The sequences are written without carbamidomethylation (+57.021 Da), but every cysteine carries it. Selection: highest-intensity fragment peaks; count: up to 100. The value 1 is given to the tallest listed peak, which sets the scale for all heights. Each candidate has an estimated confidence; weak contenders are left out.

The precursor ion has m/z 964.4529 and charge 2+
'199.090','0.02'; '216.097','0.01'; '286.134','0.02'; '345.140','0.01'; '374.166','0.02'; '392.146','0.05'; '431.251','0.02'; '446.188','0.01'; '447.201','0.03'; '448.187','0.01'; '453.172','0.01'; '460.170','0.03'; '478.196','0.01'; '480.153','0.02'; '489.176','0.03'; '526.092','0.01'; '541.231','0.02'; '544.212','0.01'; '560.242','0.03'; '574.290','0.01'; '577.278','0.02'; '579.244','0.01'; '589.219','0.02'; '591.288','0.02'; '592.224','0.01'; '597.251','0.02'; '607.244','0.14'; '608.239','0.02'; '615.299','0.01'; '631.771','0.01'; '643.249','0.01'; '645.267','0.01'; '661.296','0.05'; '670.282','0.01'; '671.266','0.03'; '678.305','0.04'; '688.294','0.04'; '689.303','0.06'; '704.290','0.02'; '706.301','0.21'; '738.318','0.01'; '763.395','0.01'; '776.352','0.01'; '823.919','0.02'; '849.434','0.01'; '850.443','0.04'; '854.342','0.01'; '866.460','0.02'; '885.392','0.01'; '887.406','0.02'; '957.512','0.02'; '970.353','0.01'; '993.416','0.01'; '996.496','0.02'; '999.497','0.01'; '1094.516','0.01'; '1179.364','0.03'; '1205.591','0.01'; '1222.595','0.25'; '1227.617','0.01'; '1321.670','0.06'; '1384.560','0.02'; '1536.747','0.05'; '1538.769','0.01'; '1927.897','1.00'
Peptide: FDESQVPEFSMSIFHK
Reliability: probable, 90%
Runners-up: none in contention
Modified residues: none | Molecular formula: C88H126N20O27S | Calculated monoisotopic mass: 1926.8822 Da | Error: +4.7 ppm | Bond coverage: 6 of 15 | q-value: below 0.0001 | Protein match: Dipeptidyl-peptidase-4 (SAMN05444388_101522, A0A1M5GQZ5) | Residues: 214-229 | Measured neutral mass: 1926.891 Da | Order not fixed by the main ion series: F1-E3, S4-Q5, P7-E8, S10-S12, I13-K16
Peak labels: 849.434 (y7); 996.496 (y8); 1222.595 (y10); 1321.670 (y11); 1536.747 (y13); 392.146 (b3); 607.244 (b5); 706.301 (b6); 1384.560 (b12); 589.219 (b5-18); 688.294 (b6-18); 579.244 (a5); 1927.897 (parent); 345.140 (internal ESQ); 460.170 (internal DESQ)

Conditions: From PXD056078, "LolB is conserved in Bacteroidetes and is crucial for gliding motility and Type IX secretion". Source species: Flavobacterium johnsoniae. Digestion protease: trypsin. What were the spectra measured on? timsTOF Pro.